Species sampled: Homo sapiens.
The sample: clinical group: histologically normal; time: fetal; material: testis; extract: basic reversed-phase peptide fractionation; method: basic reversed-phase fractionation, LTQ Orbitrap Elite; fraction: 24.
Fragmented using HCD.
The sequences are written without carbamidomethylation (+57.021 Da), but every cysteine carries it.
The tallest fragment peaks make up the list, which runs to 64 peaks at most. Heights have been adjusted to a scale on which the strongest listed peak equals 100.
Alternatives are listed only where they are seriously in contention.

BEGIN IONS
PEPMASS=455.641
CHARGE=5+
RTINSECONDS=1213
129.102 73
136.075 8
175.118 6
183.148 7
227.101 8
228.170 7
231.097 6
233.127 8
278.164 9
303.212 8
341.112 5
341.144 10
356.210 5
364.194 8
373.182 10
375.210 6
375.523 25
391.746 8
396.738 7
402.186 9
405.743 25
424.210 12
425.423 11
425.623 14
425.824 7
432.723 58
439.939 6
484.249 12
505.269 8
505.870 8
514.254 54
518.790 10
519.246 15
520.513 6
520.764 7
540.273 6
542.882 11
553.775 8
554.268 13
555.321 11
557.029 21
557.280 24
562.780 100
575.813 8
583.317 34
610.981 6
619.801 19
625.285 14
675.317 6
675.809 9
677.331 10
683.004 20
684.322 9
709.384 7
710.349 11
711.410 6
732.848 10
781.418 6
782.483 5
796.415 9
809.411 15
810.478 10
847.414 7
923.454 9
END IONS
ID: VKTDRPLPENPYHSRPRPD (very high, 99%)
Molecular formula: C99H156N32O30; Calculated mass: 2273.1665 Da; Measured neutral mass: 2273.169 Da; Residues whose order the peaks leave open: V1-K2, T3-D4, R5-L7, S14-R15, P16-R17, P18-D19
Fragment ions:
231.097 → y2
484.249 → y4
364.194 → y6++
432.723 → y7++
514.254 → y8++
562.780 → y9++
375.523 → y9+++
619.801 → y10++
684.322 → y11++
732.848 → y12++
610.981 → y15+++
683.004 → y17+++
228.170 → b2
810.478 → b7
405.743 → b7++
518.790 → b9++
575.813 → b10++
710.349 → y6-NH3
847.414 → y7-NH3
424.210 → y7-NH3++
553.775 → y9-H2O++
554.268 → y9-NH3++
675.317 → y11-H2O++
675.809 → y11-NH3++
583.317 → b5-NH3
396.738 → b7-H2O++
782.483 → a7
227.101 → internal PE
341.144 → internal PEN
373.182 → internal TDR
136.075 → immonium Y